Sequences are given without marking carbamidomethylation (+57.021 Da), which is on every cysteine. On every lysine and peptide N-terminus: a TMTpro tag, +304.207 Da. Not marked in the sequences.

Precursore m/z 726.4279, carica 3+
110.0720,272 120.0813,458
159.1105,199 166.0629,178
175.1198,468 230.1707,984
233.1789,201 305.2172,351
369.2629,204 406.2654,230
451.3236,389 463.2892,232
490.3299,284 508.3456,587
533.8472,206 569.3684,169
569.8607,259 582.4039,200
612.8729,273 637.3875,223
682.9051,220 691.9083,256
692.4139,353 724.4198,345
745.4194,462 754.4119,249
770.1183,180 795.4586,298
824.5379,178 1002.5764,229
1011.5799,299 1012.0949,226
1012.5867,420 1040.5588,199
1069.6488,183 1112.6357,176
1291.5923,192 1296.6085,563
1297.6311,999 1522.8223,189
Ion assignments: 305.2172: intact tag; 369.2629: b1++; 451.3236: y1; 490.3299: b3++; 508.3456: y2; 533.8472: b4++; 569.3684: b5++; 612.8729: b6++; 637.3875: y3; 682.9051: b8-H2O++; 691.9083: b8++; 692.4139: b8++ isotope; 724.4198: y4; 795.4586: y5; 1040.5588: y8
ID: KLESASASASEGK
Estimated confidence: 0.99
Modifications: only the fixed ones; Matched intensity: 35%; Protein's organism: Mus musculus

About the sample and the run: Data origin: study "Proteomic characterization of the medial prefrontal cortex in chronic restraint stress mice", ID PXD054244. Material from Mus musculus was analysed. Conditions of this sample: material: medial prefrontal cortex. Cleavage enzyme: trypsin. MS used: Orbitrap Fusion Lumos.